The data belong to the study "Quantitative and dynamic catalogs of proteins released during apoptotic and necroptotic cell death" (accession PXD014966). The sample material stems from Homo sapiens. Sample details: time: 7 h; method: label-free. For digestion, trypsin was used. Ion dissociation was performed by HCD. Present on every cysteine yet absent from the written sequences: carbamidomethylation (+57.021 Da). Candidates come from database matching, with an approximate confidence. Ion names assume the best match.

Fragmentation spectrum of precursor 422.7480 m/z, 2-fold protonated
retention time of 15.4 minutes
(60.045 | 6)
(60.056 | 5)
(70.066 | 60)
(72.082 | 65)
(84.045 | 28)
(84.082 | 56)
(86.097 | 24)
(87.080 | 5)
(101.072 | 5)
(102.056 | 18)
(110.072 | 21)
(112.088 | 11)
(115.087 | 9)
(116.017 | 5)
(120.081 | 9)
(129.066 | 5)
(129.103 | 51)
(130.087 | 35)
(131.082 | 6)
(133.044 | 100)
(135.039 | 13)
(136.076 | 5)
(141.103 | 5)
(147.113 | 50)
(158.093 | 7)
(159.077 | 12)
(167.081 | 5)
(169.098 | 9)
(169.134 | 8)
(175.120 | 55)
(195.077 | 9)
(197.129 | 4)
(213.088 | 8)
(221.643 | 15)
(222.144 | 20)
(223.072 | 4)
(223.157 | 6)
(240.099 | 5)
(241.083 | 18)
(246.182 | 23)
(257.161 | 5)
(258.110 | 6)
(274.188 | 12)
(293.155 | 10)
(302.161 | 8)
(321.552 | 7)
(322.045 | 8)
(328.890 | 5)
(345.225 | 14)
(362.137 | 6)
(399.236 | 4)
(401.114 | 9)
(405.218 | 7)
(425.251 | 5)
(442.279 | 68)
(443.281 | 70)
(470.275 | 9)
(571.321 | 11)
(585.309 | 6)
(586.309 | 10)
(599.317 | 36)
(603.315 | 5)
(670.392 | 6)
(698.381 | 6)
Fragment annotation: immonium V 72.082 | immonium E-H2O 84.045 | immonium K-NH3 84.082 | immonium L/I 86.097 | immonium E 102.056 | immonium R-NH3 112.088 | y1-H2O 129.103 | y1-NH3 130.087 | y1 147.113 | y2 246.182 | b3 399.236 | a4 442.279 | b4 470.275 | a5 571.321 | b5 599.317 | a6 670.392 | b6 698.381
ID: RLEAEVK
Estimated probability: 0.80
Neutral mass: 843.481 Da